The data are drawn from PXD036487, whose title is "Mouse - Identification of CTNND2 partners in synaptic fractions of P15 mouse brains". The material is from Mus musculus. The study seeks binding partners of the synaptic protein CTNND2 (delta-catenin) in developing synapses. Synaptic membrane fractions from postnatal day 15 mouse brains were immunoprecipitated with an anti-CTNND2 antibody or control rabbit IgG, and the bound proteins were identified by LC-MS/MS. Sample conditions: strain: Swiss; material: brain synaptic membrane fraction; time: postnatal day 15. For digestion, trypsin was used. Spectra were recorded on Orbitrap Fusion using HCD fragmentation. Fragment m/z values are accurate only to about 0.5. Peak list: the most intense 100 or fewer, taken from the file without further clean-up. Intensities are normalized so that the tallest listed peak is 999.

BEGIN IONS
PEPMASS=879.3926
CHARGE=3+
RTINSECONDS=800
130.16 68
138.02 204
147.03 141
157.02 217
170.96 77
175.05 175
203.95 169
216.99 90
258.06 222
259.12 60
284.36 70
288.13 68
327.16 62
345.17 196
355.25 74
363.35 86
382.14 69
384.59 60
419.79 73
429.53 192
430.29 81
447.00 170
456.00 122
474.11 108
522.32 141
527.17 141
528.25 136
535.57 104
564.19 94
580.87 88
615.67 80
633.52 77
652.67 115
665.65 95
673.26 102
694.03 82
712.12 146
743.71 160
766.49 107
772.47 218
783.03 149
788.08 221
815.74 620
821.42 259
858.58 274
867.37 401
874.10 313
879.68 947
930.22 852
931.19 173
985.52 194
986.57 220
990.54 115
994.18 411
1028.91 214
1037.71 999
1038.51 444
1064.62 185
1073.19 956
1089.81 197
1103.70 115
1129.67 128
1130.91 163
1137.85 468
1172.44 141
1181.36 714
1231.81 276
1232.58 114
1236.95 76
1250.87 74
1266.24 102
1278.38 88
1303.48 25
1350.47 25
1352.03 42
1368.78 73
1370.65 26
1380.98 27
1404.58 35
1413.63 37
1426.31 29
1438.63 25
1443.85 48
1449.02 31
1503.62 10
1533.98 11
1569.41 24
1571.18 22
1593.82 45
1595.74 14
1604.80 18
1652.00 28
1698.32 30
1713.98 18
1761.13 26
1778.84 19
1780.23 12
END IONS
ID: SSTSEASQGEERGGDDGGAPADKNSVK
Confidence: 0.99
Modifications: none
Precursor mass error: -1.3 ppm
Intensity explained: 48%
Bond coverage: 13 of 26
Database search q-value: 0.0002
Source protein: WD repeat-containing protein 81 (Wdr81, Q5ND34)
Protein positions: 1108-1134
Observed mass: 2635.156 Da
Peak identities:
130.16 y1-NH3
147.03 y1 or a2
157.02 b2-H2O
175.05 b2
258.06 b3-H2O
288.13 y5 2+
345.17 b4-H2O
363.35 b4
474.11 b5-H2O
522.32 y11 2+
665.65 y14 2+
673.26 y6-NH3 or b14-H2O 2+
772.47 y16 2+
788.08 y24 3+ or b16-H2O 2+
821.42 y25 3+
858.58 y8
930.22 y19 2+
986.57 y10
994.18 y20 2+
1037.71 y21 2+
1073.19 y22 2+
1137.85 y23 2+
1181.36 y24 2+
1231.81 y25 2+
1266.24 y26-H2O 2+
1370.65 y15-NH3
1593.82 b16
1778.84 b19